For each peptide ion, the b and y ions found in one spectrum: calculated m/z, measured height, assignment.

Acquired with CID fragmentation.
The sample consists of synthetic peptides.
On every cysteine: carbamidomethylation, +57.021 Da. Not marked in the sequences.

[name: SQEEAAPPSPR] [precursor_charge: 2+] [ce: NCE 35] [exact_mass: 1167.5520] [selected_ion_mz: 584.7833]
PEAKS
(553.309;999) <y5> | (616.257;492) <b6> | (624.346;130) <y6> | (953.469;93) <y9> | (695.383;72) <y7> | (545.220;63) <b5> | (474.183;42) <b4> | (456.257;39) <y4> | (272.172;39) <y2> | (824.426;37) <y8>
(897.395;37) <b9> | (216.098;30) <b2> | (345.140;24) <b3> | (713.310;16) <b7> | (477.238;12) <y9++> | (359.204;5) <y3> | (994.448;5) <b10> | (810.363;4) <b8> | (277.158;4) <y5++> | (541.267;2) <y10++>
(175.119;2) <y1>

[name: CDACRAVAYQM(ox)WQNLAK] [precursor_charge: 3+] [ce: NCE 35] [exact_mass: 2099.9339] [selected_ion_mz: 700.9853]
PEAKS
(599.290;999) <y9++> | (671.771;943) <b11++> | (942.403;896) <b15++> | (759.415;869) <y6> | (906.450;832) <y7> | (904.376;794) <b8> | (833.339;568) <b7> | (828.839;496) <b13++> | (598.253;467) <b10++> | (445.277;456) <y4>
(573.336;445) <y5> | (913.445;404) <y15++> | (764.810;395) <b12++> | (1034.509;385) <y8> | (1067.440;361) <b9> | (534.224;351) <b9++> | (517.758;323) <y8++> | (452.692;296) <b8++> | (634.808;266) <y10++> | (663.234;253) <b5>
(885.861;253) <b14++> | (417.173;250) <b7++> | (1197.572;220) <y9> | (1268.609;208) <y10> | (453.729;177) <y7++> | (734.271;176) <b6> | (684.342;160) <y11++> | (331.234;143) <y3> | (877.927;130) <y14++> | (1195.498;121) <b10>
(276.065;117) <b2> | (970.959;97) <y16++> | (367.639;92) <b6++> | (797.912;73) <y13++> | (218.150;70) <y2> | (347.102;64) <b3> | (380.211;49) <y6++> | (332.121;38) <b5++> | (1342.534;31) <b11> | (507.133;22) <b4>
(1367.678;5) <y11> | (1438.715;3) <y12> | (223.142;3) <y4++> | (1656.672;2) <b13> | (287.171;2) <y5++> | (1528.613;2) <b12>

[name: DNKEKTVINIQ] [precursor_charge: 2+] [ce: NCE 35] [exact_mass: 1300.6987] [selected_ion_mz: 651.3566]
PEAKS
(593.843;999) <y10++> | (578.322;918) <b10++> | (928.510;892) <b8> | (815.426;627) <b7> | (815.499;627) <y7> | (1155.637;569) <b10> | (1042.553;442) <b9> | (487.215;385) <b4> | (487.287;385) <y4> | (944.541;281) <y8>
(260.160;267) <y2> | (536.822;254) <y9++> | (374.203;194) <y3> | (521.780;162) <b9++> | (615.310;162) <b5> | (586.356;106) <y5> | (716.357;93) <b6> | (687.404;84) <y6> | (464.759;59) <b8++> | (358.172;58) <b3>
(230.077;37) <b2> | (1072.636;35) <y9> | (472.774;22) <y8++> | (408.217;1) <b7++> | (408.253;1) <y7++> | (1186.679;1) <y10> | (308.158;1) <b5++>

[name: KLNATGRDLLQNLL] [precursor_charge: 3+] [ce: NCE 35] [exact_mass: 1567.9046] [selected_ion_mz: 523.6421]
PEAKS
(719.412;999) <b13++> | (662.870;489) <b12++> | (605.849;109) <b11++> | (585.336;85) <b6> | (541.819;52) <b10++> | (359.229;31) <y3> | (245.186;31) <y2> | (485.277;29) <b9++> | (487.287;28) <y4> | (713.456;10) <y6>
(428.735;10) <b8++> | (427.266;8) <b4> | (600.372;6) <y5> | (371.222;5) <b7++> | (356.229;5) <b3> | (741.437;5) <b7> | (828.483;5) <y7> | (242.186;5) <b2> | (214.137;1) <b4++> | (293.171;1) <b6++>
(528.314;1) <b5> | (856.464;1) <b8> | (1082.632;1) <b10> | (984.584;1) <y8> | (969.548;1) <b9> | (1041.605;1) <y9>

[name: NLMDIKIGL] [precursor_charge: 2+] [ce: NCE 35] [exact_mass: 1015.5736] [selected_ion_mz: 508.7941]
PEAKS
(789.454;999) <y7> | (658.413;507) <y6> | (228.134;307) <b2> | (359.175;210) <b3> | (430.302;175) <y4> | (543.386;130) <y5> | (474.202;76) <b4> | (587.286;76) <b5> | (443.247;60) <b8++> | (451.773;58) <y8++>
(828.465;47) <b7> | (395.231;44) <y7++> | (189.123;28) <y2> | (302.207;28) <y3> | (885.486;27) <b8> | (715.381;19) <b6> | (902.538;7) <y8> | (358.194;4) <b6++> | (414.736;3) <b7++> | (329.710;1) <y6++>
(272.197;1) <y5++>

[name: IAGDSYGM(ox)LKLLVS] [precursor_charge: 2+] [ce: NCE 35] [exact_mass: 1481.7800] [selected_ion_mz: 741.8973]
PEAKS
(689.376;999) <b13++> | (639.842;366) <b12++> | (1278.676;324) <b12> | (583.300;243) <b11++> | (1165.592;204) <b11> | (924.413;190) <b9> | (1052.508;129) <b10> | (811.329;117) <b8> | (685.355;116) <y13++> | (876.522;110) <y8>
(607.272;102) <b6> | (559.381;96) <y5> | (672.465;82) <y6> | (1126.618;61) <y10> | (1039.586;53) <y9> | (649.837;51) <y12++> | (526.758;49) <b10++> | (357.177;41) <b4> | (819.501;35) <y7> | (1298.666;24) <y12>
(664.294;22) <b7> | (444.209;21) <b5> | (431.286;20) <y4> | (318.202;18) <y3> | (242.150;18) <b3> | (1241.645;11) <y11> | (621.326;10) <y11++> | (520.296;6) <y9++> | (410.254;5) <y7++> | (1369.703;4) <y13>
(1377.745;3) <b13>

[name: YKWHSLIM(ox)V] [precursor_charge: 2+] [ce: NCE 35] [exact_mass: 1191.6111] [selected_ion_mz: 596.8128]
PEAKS
(538.273;999) <b8++> | (928.504;433) <b7> | (615.304;238) <b4> | (265.122;235) <y2> | (901.460;232) <y7> | (578.322;175) <y5> | (815.420;119) <b6> | (378.206;114) <y3> | (292.166;82) <b2> | (715.381;80) <y6>
(515.281;68) <y8++> | (478.245;67) <b3> | (464.756;66) <b7++> | (702.336;50) <b5> | (491.290;34) <y4> | (1075.539;12) <b8> | (408.214;9) <b6++> | (1029.555;8) <y8> | (451.234;5) <y7++> | (308.156;3) <b4++>
(358.194;3) <y6++>